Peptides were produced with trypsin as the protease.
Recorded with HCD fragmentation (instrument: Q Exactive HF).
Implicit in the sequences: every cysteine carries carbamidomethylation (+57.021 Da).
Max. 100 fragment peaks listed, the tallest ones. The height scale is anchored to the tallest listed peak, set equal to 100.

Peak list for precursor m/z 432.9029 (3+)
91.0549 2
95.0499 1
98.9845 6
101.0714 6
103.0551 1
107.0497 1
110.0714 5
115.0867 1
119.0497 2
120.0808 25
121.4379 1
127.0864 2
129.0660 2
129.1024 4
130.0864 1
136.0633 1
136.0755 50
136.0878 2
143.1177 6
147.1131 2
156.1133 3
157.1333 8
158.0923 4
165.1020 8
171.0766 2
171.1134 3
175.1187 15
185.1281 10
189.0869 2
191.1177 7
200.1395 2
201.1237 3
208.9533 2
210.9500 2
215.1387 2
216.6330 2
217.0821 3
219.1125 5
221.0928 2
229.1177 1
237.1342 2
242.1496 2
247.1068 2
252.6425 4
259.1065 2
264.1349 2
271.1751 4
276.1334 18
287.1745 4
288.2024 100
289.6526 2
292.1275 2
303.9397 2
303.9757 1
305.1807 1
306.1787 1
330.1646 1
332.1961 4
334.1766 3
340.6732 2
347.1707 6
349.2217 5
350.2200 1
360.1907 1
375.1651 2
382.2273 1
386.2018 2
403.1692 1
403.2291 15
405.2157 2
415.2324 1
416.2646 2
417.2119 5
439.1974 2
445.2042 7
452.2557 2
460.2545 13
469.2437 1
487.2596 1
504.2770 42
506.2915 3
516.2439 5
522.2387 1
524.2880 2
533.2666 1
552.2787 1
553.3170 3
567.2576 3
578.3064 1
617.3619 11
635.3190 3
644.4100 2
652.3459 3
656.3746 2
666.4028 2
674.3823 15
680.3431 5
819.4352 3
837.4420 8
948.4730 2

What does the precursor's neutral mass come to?
1295.687 Da, calculated as (m/z − 1.00728) × 3.

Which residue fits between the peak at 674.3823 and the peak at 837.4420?
That is a gap of 163.0597, so it matches tyrosine (Y) (residue mass 163.0633).

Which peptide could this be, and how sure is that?
IAFQYGITDLR
Estimated probability: 99%
Runners-up: none found

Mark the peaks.
ion	m/z
y1	175.12
y2	288.20
y3	403.23
y4	504.28
y4²⁺	252.64
y5	617.36
y6	674.38
y7	837.44
b2	185.13
b3	332.20
b4	460.25
b6	680.34
y1-NH3	158.09
y2-NH3	271.18
y3-NH3	386.20
y6-H2O	656.37
y7-H2O	819.44
y8-NH3	948.47
a2	157.13
a6	652.35
internal GI-CO	143.12
internal GI	171.11
internal TD-CO	189.09
internal AF-CO	191.12
internal DL-CO	201.12
internal IT	215.14
internal TD	217.08
internal AF	219.11
internal YG	221.09
internal DL	229.12
internal QY-CO	264.13
internal FQ	276.13
internal QY	292.13
internal ITD	330.16
internal YGI	334.18
internal AFQ	347.17
internal FQY	439.20
imm(Q)	101.07
imm(F)	120.08
imm(Y)	136.08